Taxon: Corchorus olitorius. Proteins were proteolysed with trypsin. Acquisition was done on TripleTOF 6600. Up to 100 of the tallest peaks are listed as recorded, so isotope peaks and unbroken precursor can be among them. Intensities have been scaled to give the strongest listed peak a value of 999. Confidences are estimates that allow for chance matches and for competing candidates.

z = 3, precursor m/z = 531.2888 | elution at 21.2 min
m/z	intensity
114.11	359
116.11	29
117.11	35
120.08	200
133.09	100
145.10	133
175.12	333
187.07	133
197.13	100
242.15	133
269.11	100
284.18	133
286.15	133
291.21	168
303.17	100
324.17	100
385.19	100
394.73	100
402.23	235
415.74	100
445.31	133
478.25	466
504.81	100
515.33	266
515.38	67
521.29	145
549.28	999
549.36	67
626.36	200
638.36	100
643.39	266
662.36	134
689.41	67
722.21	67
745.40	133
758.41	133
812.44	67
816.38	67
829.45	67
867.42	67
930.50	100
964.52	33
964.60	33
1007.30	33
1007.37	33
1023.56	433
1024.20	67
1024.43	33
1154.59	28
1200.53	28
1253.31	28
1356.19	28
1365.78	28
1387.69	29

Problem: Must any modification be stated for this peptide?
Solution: Yes, list an iTRAQ 4-plex tag on the N-terminus.

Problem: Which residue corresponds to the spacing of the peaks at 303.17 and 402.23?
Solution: The match is valine (V): gap 99.06, residue mass 99.07.

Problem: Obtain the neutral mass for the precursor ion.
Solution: Computed: 1590.845 Da. Method: (m/z − 1.00728) × 3.

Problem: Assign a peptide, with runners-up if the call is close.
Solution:
1. [+144.1021]-FEGALTADQLVQR | 99%

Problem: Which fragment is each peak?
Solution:
| m/z | ion |
|---|---|
| 549.28 | b4 |
| 478.25 | b3 |
| 114.11 | tag reporter |
| 175.12 | y1 |
| 515.33 | y4 |
| 643.39 | y5 |
| 402.23 | y3 |
| 626.36 | y5-NH3 |
| 662.36 | b5 |
| 187.07 | internal EG |
| 242.15 | internal QL |
| 286.15 | y2-NH3 |
| 745.40 | b6-H2O |
| 758.41 | y6 |
| 303.17 | y2 |
| 930.50 | y8 |
| 812.44 | y7-NH3 |
| 829.45 | y7 |
| 117.11 | tag reporter |
| 116.11 | tag reporter |
| 1154.59 | y11-NH3 |

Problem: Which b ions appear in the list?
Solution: b3, b4 and b5.

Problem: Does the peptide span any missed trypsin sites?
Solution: Missed cleavages: none.